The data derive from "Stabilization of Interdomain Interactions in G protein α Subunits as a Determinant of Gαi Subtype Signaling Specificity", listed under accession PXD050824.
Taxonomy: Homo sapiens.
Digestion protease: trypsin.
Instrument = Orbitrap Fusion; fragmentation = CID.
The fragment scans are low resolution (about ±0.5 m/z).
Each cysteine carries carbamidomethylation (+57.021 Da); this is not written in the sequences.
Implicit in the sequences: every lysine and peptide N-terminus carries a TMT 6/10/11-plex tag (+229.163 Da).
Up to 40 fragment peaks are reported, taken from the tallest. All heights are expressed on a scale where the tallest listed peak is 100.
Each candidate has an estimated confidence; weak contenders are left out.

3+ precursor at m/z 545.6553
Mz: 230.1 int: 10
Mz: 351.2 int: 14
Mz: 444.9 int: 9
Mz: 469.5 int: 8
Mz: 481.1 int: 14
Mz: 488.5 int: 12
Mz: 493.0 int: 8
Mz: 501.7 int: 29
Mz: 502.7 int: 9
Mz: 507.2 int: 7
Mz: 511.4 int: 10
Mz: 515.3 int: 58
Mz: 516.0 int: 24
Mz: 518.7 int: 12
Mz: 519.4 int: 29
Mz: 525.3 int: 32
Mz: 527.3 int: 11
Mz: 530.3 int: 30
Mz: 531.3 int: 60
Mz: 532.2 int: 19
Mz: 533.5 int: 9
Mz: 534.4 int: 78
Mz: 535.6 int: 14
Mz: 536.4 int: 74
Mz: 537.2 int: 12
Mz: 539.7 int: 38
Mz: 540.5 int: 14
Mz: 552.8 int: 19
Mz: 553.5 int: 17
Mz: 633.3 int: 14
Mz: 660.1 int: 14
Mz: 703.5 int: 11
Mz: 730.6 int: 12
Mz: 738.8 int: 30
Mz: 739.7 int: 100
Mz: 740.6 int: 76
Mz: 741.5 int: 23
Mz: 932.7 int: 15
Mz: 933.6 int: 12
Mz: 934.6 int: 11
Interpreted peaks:
536.4 y2 +CK
633.3 y3 +P
552.8 y5²⁺ +KN
660.1 y7²⁺ +VD
531.3 b3 +SVD
444.9 b4²⁺ +K
501.7 b5²⁺ +N
493.0 b5-H2O²⁺
539.7 p-H2O³⁺
532.2 b3 isotope
Ranked matches:
- SVDKNPCK (confidence 98%)
Modifications: only the fixed ones
Calculated monoisotopic mass: 1633.9430 Da
Matched intensity: 28%
Protein's organism: Homo sapiens
Measured neutral mass: 1633.944 Da